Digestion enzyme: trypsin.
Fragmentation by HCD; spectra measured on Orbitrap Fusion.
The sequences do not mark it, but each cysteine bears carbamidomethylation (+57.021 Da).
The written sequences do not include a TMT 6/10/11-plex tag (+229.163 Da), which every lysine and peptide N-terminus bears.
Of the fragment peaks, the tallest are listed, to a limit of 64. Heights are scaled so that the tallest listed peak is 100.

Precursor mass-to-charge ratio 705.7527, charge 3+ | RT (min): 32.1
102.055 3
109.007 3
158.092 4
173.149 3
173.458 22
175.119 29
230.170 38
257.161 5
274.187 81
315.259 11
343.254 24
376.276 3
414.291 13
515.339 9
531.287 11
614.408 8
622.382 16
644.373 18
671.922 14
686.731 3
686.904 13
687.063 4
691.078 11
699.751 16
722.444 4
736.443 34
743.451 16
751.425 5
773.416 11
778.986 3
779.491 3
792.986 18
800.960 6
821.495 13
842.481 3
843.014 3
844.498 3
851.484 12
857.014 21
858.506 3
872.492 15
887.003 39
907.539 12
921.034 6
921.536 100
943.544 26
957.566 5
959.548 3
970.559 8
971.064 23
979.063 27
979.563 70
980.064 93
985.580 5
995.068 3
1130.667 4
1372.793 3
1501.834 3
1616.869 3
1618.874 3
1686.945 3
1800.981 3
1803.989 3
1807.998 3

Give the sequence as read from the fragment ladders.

A precursor at m/z 705.7527 with charge 3+ means a neutral mass of 2114.236 Da.

y ions: C-terminus first, starting mass water plus a proton (19.018):
y1 175.119: +156.101 = R
y2 274.187: +99.068 = V
y? 531.287: +257.100 = a gap that may be A + W, or C(+57.02) + P, or E + Q (this step gives no order)
y? 644.373: +113.086 = L/I
y? 773.416: +129.043 = E
y? 1130.667: +357.251 = K(+229.16)
y? 1372.793: +242.126 = a gap that may be E + L/I (this step gives no order)
y? 1501.834: +129.041 = E
Between the last y ion and the whole peptide (MH+): 613.41 = a gap, not read here

b ions, from the N-terminus, starting at a proton (1.007):
b1 343.254: +342.247 = L/I with the terminal +229.16
b2 414.291: +71.037 = A
b3 515.339: +101.048 = T
b4 614.408: +99.069 = V
b5 743.451: +129.043 = E
b6 872.492: +129.041 = E
b7 985.580: +113.088 = L/I

So far the sequence reads LATVEELKEL{257.100}VR, with masses in place of the unread parts. Each L may be isoleucine.

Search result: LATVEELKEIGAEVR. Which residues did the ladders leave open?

GAE accounts for the 257.100 gap (calc. 257.101).
Its calculated mass is 2114.235 Da, and the precursor gives 2114.236.

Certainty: very strong
Fragment annotation:
b(13)²⁺ 921.536
y(2) 274.187
y(14)²⁺ 887.003
cleaved tag 230.170
b(9)²⁺ 736.443
y(1) 175.119
b(1) 343.254
b(14)²⁺ 971.064
b(12)²⁺ 857.014
b(10)²⁺ 792.986
y(6) 644.373
precursor-H2O³⁺ 699.751
b(5) 743.451
y(9)²⁺ 622.382
b(6) 872.492
b(8)²⁺ 671.922
b(11)²⁺ 821.495
b(2) 414.291
y(10)²⁺ 686.904
y(13)²⁺ 851.484
y(5) 531.287
a(1) 315.259
y(7) 773.416
b(3) 515.339
b(4) 614.408
y(12)²⁺ 800.960
y(2)-NH3 257.161
b(7) 985.580
y(11)²⁺ 751.425
y(8) 1130.667
y(1)-NH3 158.092
y(11) 1501.834
Imm-E 102.055
a(6) 844.498
y(10) 1372.793
y(13)-H2O²⁺ 842.481